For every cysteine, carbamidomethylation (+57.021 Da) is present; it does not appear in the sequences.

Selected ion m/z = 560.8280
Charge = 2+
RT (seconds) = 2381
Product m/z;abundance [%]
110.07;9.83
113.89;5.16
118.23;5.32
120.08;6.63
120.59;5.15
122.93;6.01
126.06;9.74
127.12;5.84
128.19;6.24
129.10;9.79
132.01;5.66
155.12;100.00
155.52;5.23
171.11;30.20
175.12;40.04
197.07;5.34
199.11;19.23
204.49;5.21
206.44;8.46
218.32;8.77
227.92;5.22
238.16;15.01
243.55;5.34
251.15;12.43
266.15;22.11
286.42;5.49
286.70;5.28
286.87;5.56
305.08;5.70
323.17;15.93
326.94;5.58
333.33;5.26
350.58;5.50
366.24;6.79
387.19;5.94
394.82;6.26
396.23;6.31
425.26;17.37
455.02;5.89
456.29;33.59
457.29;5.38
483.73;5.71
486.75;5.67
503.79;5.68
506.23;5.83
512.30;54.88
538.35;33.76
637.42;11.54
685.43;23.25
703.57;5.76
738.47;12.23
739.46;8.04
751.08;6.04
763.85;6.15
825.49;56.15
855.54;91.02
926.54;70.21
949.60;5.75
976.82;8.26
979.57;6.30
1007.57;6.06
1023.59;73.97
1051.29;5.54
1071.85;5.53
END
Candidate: PPTSTVIHIR
How sure: very high, 99%
Also possible: -
Modifications: none
Chemical formula: C50H85N15O14
Monoisotopic mass: 1119.6400 Da
Precursor mass error: +1.3 ppm
Matched intensity: 38%
Order not shown by the fragments: H8-I9
Ion assignments: 110.07 Imm-H, 175.12 y1, 387.19 internal-PTST, 425.26 y3, 512.30 y9++, 538.35 y4, 637.42 y5, 738.47 y6, 825.49 y7, 926.54 y8, 1023.59 y9

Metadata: Sampled organism(s): Homo sapiens. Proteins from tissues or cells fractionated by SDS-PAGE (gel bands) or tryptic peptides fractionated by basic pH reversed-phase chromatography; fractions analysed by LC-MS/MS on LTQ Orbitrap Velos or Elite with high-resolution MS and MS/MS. Experimental condition: clinical group: histologically normal; time: adult; material: testis; extract: SDS-PAGE gel protein fractionation; method: gel fractionation, LTQ Orbitrap Elite; fraction: 24. Fragmentation was carried out by HCD.